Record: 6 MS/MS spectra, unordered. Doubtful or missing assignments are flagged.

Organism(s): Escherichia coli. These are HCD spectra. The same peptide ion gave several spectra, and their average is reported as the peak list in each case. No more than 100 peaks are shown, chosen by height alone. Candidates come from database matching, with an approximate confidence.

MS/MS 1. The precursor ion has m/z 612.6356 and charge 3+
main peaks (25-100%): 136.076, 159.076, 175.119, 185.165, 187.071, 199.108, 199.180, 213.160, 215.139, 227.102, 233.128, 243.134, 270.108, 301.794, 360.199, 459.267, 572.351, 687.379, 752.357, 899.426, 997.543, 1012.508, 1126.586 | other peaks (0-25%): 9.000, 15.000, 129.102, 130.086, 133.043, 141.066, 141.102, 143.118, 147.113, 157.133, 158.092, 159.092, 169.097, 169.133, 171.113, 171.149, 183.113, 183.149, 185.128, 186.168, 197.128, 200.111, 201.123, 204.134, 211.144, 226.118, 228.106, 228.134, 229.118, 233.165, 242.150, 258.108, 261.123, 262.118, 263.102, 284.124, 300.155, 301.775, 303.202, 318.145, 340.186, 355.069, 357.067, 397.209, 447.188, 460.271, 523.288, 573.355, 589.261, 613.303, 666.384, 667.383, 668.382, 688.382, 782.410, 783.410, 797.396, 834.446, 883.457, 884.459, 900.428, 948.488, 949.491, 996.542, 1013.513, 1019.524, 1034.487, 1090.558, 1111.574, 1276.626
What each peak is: y1 175.12, y3 360.20, y4 459.27, y5 572.35, y6 687.38, y7 834.45, y8 948.49, y9 1019.52, y10 1090.56, y12 1276.63, b2 187.07, b3 300.16, b4 397.21, y1-NH3 158.09, a2 159.08, int. GEA 258.11, int. PYG 318.15, int. ELP 340.19, int. PYGE 447.19, int. PYGEAA 589.26, imm(Y) 136.08, y4+i 460.27, y5+i 573.36, y6+i 688.38, y8+i 949.49
Assignment: GELPYGEAANFDLVGQR
Confidence: 99%
Monoisotopic mass: 1834.8850 Da
Explained intensity: 29%
From protein: NAD-capped RNA hydrolase NudC (nudC, P32664)
Residues whose order the peaks leave open: G1-E2, G6-E7, G15-Q16

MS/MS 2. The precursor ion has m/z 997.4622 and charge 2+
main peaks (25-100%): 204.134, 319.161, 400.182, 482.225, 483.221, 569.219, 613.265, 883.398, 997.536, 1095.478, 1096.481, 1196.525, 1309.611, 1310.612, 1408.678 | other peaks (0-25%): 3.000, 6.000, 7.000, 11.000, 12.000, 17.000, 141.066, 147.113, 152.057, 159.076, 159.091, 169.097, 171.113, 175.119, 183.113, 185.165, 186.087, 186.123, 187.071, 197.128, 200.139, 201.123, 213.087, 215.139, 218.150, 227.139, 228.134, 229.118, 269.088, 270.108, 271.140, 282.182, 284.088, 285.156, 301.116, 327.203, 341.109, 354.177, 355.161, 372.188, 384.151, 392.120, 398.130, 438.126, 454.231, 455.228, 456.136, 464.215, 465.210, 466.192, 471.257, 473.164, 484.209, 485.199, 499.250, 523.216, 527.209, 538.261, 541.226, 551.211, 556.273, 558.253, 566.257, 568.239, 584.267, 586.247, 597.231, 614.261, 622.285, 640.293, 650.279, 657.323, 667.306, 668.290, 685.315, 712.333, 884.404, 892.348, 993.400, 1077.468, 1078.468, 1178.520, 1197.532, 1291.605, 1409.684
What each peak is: y1 147.11, y2 204.13, y3 319.16, y4 482.23, y5 613.27, y6 712.33, y8 883.40, y10 1095.48, y11 1196.53, y12 1309.61, y13 1408.68, b2 187.07, b5 473.16, b6 586.25, b7 685.32, y2-H2O 186.12, y4-H2O 464.22, y10-H2O 1077.47, y11-H2O 1178.52, y12-H2O 1291.61, b3-H2O 284.09, b4-H2O 341.11, b5-NH3 456.14, b6-H2O 568.24, b6-NH3 569.22, b7-H2O 667.31, b7-NH3 668.29, a2 159.08, a6 558.25, a7 657.32, int. IT-H2O 197.13, int. NL-CO 200.14, int. PD 213.09, int. IT 215.14, int. NL 228.13, int. PDG 270.11, int. GNV 271.14, int. GNL 285.16, int. NLV 327.20, int. PDGN 384.15, int. N[+0.9840]GNL 400.18, int. PDGNV 483.22, int. PDGNVM 614.26, y8+i 884.40, y10-H2O+i 1078.47, y10+i 1096.48, y11+i 1197.53, y12+i 1310.61, y13+i 1409.68
Assignment: GEN[+0.9840]GNLVITPDGNVMYN[+0.9840]GK
Confidence: 75%
Other possibilities: GENGN[+0.9840]LVITPDGNVMYN[+0.9840]GK (25%)
Same sequence; the site is what is uncertain.
From protein: Uncharacterized protein YggN (yggN, P0ADS9)

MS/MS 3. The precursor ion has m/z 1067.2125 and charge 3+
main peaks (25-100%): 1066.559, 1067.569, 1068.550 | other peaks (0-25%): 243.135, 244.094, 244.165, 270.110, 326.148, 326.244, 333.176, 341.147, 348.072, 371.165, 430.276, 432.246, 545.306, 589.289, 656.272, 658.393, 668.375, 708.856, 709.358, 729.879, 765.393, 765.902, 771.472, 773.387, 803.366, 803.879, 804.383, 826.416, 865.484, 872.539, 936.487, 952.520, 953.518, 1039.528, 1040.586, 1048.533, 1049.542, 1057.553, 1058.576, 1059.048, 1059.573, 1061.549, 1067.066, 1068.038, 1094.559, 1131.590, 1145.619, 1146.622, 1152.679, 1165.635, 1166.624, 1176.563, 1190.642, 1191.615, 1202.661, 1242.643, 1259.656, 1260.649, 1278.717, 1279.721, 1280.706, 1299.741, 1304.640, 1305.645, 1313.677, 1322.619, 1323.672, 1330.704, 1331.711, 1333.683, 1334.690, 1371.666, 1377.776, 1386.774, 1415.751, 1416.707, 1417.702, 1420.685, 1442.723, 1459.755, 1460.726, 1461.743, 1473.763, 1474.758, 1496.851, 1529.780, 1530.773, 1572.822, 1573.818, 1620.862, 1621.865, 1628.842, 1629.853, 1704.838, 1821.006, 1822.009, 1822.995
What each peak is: y3 333.18, y4 432.25, y6 668.38, y9 952.52, y11 1165.64, y12 1278.72, y13 1377.78, y15 1620.86, y17 1821.01, b5 371.17, y10-H2O 1048.53, y10-NH3 1049.54, y20-H2O²⁺ 1058.58, b8-H2O 656.27, precursor-NH3³⁺ 1061.55, y9+i 953.52, y11+i 1166.62, y12+i 1279.72, y12+2i 1280.71, y15+i 1621.87, y17+i 1822.01, y17+2i 1823.00
Assignment: GGANASN[+0.9840]TFSGTLTVTVDQVLVNGNLHVVGEK
Confidence: 65%
Other possibilities: GGAN[+0.9840]ASNTFSGTLTVTVDQVLVNGNLHVVGEK (25%)
Same sequence; the site is what is uncertain.
From protein: Flagellar L-ring protein (flgH, P0A6S0)

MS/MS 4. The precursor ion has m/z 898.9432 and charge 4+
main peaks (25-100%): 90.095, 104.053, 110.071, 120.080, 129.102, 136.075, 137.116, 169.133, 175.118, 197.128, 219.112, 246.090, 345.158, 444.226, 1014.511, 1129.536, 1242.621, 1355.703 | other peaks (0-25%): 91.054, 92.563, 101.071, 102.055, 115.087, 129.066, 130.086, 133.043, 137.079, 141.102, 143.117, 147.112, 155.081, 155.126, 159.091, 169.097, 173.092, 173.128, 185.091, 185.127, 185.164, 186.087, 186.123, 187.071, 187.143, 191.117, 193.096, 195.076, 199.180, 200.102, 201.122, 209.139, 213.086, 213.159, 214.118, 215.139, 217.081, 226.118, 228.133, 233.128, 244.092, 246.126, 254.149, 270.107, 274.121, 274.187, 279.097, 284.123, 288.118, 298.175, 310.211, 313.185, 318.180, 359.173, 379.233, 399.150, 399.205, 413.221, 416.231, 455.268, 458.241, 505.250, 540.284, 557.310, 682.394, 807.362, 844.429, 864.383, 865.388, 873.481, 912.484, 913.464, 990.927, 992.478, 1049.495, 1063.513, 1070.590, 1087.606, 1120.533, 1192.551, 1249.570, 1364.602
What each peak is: y1 175.12, y4 505.25, y7 864.38, y8 992.48, y9 1049.50, y10 1120.53, y11 1249.57, y12 1364.60, y18²⁺ 990.93, b2 219.11, b3 318.18, b8 873.48, b10 1087.61, b10-NH3 1070.59, a2 191.12, imm(Q) 101.07, imm(E) 102.06, imm(F) 120.08, imm(C(cam)) 133.04, y7+i 865.39
Assignment: FAVLKEQGLTPVLCIGETEAEN[+0.9840]EAGKTEEVC[+57.0215]AR
Confidence: 90%
Monoisotopic mass: 3591.7437 Da
Explained intensity: 19%
From protein: Triosephosphate isomerase (tpiA, P0A858)
Residues whose order the peaks leave open: F1-A2, L4-G8, L9-T10, P11-I15, G16-E21, T27-E29, V30-A32

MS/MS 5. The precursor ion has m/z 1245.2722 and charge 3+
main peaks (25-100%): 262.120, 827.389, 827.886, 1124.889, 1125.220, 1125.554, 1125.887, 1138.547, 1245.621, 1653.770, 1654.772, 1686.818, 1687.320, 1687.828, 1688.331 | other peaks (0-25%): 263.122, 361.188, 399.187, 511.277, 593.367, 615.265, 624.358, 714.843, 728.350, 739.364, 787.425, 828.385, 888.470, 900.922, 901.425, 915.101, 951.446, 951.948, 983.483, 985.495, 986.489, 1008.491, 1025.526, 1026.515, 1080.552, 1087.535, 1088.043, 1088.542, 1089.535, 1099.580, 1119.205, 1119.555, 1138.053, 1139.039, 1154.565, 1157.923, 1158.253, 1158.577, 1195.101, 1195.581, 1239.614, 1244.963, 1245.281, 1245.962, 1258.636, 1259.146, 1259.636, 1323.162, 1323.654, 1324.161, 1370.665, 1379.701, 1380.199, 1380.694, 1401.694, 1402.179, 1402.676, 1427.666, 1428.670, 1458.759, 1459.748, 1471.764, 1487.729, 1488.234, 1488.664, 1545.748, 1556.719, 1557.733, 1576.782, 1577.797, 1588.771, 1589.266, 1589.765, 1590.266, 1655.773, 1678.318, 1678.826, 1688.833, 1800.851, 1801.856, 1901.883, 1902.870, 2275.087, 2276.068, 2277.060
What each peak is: y4 511.28, y5 624.36, y6 787.43, y7 888.47, y8 1025.53, y9 1154.57, y11 1370.67, y12 1427.67, y13 1556.72, y14 1653.77, y14²⁺ 827.39, y15 1800.85, y15²⁺ 900.92, y16 1901.88, y16²⁺ 951.45, y19 2275.09, y19²⁺ 1138.05, y21²⁺ 1258.64, y22²⁺ 1323.16, y23²⁺ 1379.70, y25²⁺ 1487.73, y27²⁺ 1588.77, y29²⁺ 1686.82, y29³⁺ 1124.89, y30³⁺ 1157.92, y29-NH3²⁺ 1678.32, b19-H2O²⁺ 1080.55, precursor-NH3³⁺ 1239.61, precursor³⁺ 1245.28, int. PVSD 399.19, int. PVSDTD 615.27, y14²⁺+i 827.89, y14²⁺+2i 828.39, y15²⁺+i 901.43, y16²⁺+i 951.95, y8+i 1026.52, y29³⁺+i 1125.22, y29³⁺+2i 1125.55, y29³⁺+3i 1125.89, y19²⁺+i 1138.55, y19²⁺+2i 1139.04, y30³⁺+i 1158.25, y30³⁺+2i 1158.58, precursor³⁺+i 1245.62, precursor³⁺+2i 1245.96, y21²⁺+i 1259.15, y21²⁺+2i 1259.64, y22²⁺+i 1323.65, y22²⁺+2i 1324.16, y23²⁺+i 1380.20, y23²⁺+2i 1380.69, y12+i 1428.67, y25²⁺+i 1488.23, y13+i 1557.73, y27²⁺+i 1589.27, y27²⁺+2i 1589.77, y27²⁺+3i 1590.27, y14+i 1654.77, y14+2i 1655.77, y29-NH3²⁺+i 1678.83, y29²⁺+i 1687.32, y29²⁺+2i 1687.83, y29²⁺+3i 1688.33, y15+i 1801.86, y16+i 1902.87, y19+i 2276.07, y19+2i 2277.06
Assignment: FN[+0.9840]VPVSDTDIEKLPYITFPEGSEEHTYLHAQR
Confidence: 99%
Monoisotopic mass: 3732.7948 Da
Explained intensity: 77%
Residues whose order the peaks leave open: F1-N2, P4-V5, S6-D7, T8-D9, K12-L13, P14-I16, S22-E23, H29-R32

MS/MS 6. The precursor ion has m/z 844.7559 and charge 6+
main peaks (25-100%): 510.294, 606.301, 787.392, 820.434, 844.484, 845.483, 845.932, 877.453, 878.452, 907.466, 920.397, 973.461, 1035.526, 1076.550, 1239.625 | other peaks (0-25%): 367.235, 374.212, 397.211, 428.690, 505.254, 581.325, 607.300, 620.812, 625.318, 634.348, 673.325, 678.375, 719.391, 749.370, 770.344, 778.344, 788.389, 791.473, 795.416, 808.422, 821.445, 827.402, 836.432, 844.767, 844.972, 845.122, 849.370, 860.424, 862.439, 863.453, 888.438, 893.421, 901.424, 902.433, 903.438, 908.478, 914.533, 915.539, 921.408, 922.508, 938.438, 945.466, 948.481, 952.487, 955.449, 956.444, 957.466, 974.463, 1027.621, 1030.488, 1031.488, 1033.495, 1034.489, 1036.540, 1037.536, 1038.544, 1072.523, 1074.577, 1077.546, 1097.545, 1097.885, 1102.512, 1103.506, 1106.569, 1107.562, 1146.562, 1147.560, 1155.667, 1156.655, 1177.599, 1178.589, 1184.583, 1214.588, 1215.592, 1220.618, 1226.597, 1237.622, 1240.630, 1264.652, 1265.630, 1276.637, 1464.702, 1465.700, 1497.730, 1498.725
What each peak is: y7 778.34, y8 849.37, y9 920.40, y10 1033.50, y11 1146.56, y19²⁺ 1030.49, y31³⁺ 1097.55, y35³⁺ 1226.60, b6 673.33, b8 901.42, b8+i 902.43, b8+2i 903.44, y9+i 921.41, y10+i 1034.49, y31³⁺+i 1097.89, y11+i 1147.56
Assignment: FEPEAVIDVATLTGAC[+57.0215]VIALGHHITGLM[+15.9949]AN[+0.9840]HNPLAHELIAASEQSGDR
Confidence: 45%
Other possibilities: FEPEAVIDVATLTGAC[+57.0215]VIALGHHITGLM[+15.9949]ANHN[+0.9840]PLAHELIAASEQSGDR (45%)
Same sequence; the site is what is uncertain.
From protein: Cytosol aminopeptidase (pepA, P68767)